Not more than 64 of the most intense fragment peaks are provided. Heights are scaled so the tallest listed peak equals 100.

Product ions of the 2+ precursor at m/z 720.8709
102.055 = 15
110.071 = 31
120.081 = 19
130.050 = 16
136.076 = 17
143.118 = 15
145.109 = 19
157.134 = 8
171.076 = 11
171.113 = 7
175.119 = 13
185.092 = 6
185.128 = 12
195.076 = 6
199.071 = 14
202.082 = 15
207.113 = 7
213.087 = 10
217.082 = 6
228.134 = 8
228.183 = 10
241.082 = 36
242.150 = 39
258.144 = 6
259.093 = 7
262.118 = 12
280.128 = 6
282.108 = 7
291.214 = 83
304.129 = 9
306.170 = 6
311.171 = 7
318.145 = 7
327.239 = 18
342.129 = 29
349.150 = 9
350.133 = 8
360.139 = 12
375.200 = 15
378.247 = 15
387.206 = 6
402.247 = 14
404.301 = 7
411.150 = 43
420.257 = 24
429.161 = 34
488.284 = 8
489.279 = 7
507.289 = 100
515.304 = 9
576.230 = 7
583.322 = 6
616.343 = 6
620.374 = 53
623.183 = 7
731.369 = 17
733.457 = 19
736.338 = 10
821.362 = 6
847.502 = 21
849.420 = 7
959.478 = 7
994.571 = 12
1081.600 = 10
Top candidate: [+42.0106]-SETSFNLISEK[+144.1021]
Confidence: 0.99
Not ruled out: nothing close
Mods: acetylation on the N-terminus and an iTRAQ 4-plex tag on K11; Formula: C60[13C]3H101N14[15N]O23; Theoretical neutral mass: 1439.7266 Da; Precursor mass error: +0.5 ppm; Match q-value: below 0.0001; Source protein: Ubiquitin thioesterase OTUB2 (Otub2, Q9CQX0); Location: 2-12; Residues the ladder does not order: none
Fragment annotation: 291.214 y1, 420.257 y2, 507.289 y3, 620.374 y4, 733.457 y5, 847.502 y6, 994.571 y7, 1081.600 y8, 130.050 b1, 259.093 b2, 360.139 b3, 821.362 b7, 402.247 y2-H2O, 489.279 y3-H2O, 583.322 y9-NH3(2+), 241.082 b2-H2O, 342.129 b3-H2O, 429.161 b4-H2O, 576.230 b5-H2O, 102.055 a1, 199.071 int(SE-H2O), 217.082 int(SE), 228.134 int(NL), 262.118 int(FN), 349.150 int(SFN), 375.200 int(FNL), 488.284 int(FNLI), 120.081 imm(F), 145.109 cleaved tag

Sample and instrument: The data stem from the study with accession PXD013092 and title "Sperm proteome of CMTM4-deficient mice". This sample is of Mus musculus origin. Sample conditions: material: sperm; itraq mix: Cmtm4 knockout and wild type. The enzyme used for digestion was trypsin. Tandem mass spectra were obtained on Q Exactive.